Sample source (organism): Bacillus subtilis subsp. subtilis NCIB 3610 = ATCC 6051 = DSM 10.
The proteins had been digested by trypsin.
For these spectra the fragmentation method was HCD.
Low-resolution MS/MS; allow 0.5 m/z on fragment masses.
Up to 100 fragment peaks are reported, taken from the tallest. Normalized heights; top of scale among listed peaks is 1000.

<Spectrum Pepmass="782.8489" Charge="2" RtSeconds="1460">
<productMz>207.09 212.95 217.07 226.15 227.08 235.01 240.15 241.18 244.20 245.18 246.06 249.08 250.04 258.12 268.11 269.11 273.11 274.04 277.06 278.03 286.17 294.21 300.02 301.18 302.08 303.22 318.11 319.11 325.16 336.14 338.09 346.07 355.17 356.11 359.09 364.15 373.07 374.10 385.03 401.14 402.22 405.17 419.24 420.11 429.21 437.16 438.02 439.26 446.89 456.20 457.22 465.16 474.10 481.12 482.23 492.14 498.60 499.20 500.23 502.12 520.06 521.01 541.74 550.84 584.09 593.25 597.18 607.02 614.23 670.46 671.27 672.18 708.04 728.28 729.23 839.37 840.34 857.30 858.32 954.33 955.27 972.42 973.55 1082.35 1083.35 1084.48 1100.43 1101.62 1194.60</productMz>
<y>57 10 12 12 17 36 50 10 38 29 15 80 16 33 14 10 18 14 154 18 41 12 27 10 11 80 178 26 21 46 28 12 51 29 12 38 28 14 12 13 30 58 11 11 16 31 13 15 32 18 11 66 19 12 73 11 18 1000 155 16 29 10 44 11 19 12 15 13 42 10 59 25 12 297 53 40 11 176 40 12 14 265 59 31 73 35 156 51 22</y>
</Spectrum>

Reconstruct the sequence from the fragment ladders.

The neutral mass calculated from the precursor m/z 782.8489 and charge 2+ is 1563.683 Da.

Take water plus a proton (19.018) as the start and read the y series from the C-terminus:
y2 303.22: +284.20 = a gap that may be F + H, or H + M(+15.99), or K/Q + R (this step gives no order)
y3 402.22: +99.00 = V
y4 499.20: +96.98 = P
y5 614.23: +115.03 = D
y6 671.27: +57.04 = G
y7 728.28: +57.01 = G
y8 857.30: +129.02 = E
y9 972.42: +115.12 = D
y10 1100.43: +128.01 = K/Q
Beyond the last y ion, up to the whole peptide (MH+): 464.26 = an unread stretch

Stepping through the b ions from the N-terminus, beginning from a proton (1.007):
b(n) 336.14: +335.13 = an unread stretch
b(n) 465.16: +129.02 = E

That gives {335.13}E(K/Q)DEGGDPV{284.20}; these steps do not settle the rest.

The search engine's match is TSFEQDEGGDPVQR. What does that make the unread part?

335.13: TSF, 335.148 by calculation
284.20: QR, 284.160 by calculation
The peptide's calculated mass is 1563.680 Da.

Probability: 99%
Peak labels: 499.20 y4+; 728.28 y7+; 972.42 y9+; 318.11 b3-H2O+; 857.30 y8+; 1100.43 y10+; 500.23 y4+ isotope; 303.22 y2+; 1083.35 y10-NH3+; 482.23 y4-NH3+; 465.16 b4+; 671.27 y6+; 973.55 y9+ isotope; 729.23 y7+ isotope; 1101.62 y10+ isotope; 336.14 b3+; 614.23 y5+; 286.17 y2-NH3+; 858.32 y8+ isotope; 839.37 y8-H2O+; 1084.48 y10-NH3+ isotope; 437.16 a4+; 1082.35 y10-H2O+; 402.22 y3+; 672.18 y6+ isotope